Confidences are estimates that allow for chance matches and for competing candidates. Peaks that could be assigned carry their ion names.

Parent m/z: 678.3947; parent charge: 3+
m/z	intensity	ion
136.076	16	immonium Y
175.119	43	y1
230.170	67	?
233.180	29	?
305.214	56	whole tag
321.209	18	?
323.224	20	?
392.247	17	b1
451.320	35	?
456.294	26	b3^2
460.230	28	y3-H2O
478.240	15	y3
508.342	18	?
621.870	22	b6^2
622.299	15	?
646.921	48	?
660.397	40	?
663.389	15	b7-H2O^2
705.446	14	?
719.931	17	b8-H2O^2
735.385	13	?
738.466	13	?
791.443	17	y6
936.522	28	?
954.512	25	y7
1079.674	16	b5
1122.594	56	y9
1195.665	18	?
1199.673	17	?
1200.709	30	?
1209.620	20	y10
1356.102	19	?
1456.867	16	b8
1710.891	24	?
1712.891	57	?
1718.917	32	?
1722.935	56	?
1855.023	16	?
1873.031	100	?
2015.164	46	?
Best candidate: [+304.2071]-SK[+304.2071]SPAYTLVW[+15.9949]TR
How sure: likely

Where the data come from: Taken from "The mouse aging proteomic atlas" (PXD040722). This sample is of Mus musculus origin. Sample conditions: strain: C57BL/6J; genotype: wild type; mixed in run: ages 6, 15, 24 and 30 months. The digest was prepared with trypsin. Run on Orbitrap Fusion Lumos.